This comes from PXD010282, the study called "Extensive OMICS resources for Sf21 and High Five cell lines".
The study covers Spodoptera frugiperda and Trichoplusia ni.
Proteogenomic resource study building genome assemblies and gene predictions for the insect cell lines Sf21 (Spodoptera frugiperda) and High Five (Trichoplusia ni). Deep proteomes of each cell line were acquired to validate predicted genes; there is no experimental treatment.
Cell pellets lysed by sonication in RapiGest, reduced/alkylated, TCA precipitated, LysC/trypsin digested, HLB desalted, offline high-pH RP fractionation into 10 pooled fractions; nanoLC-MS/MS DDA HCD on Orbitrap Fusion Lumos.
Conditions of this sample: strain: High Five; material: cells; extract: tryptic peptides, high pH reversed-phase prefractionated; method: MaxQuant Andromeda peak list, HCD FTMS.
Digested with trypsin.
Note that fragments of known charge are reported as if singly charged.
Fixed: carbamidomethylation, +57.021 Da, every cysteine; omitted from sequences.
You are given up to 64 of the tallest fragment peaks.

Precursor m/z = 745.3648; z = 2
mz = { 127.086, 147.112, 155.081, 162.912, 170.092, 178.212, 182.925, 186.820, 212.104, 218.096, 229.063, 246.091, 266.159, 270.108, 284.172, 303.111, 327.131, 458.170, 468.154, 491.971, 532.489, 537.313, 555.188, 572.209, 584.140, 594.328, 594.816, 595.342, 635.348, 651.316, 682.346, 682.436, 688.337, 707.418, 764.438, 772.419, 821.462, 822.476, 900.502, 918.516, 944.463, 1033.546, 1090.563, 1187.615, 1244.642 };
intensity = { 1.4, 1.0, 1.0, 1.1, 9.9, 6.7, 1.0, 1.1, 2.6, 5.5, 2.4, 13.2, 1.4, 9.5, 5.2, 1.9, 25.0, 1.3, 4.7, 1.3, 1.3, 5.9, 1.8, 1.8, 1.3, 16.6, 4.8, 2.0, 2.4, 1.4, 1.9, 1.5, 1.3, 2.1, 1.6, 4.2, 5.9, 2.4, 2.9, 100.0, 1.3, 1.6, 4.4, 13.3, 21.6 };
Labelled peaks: 127.086 internal GP-CO | 147.112 y1 | 155.081 internal GP | 212.104 internal GPG | 218.096 a2 | 229.063 b2-NH3 | 246.091 b2 | 266.159 y2-H2O | 270.108 internal PGD | 284.172 y2 | 303.111 b3 | 327.131 internal GPGD | 537.313 y5 | 555.188 b6-NH3 | 572.209 b6 | 594.328 y6 | 688.337 y15++ | 707.418 y7 | 764.438 y8 | 821.462 y9 | 918.516 y10 | 1033.546 y11 | 1090.563 y12 | 1187.615 y13 | 1244.642 y14
Likeliest peptide: NMGPGDPGGLGPGVHK
Confidence: 99%
Alternative assignments: none
Mods: none
Formula: C63H100N20O20S
Precursor mass error: +0.5 ppm
Explained intensity: 82%
Bonds covered: 13 of 15
Neutral mass: 1488.715 Da
Residues whose order the peaks leave open: P12-V14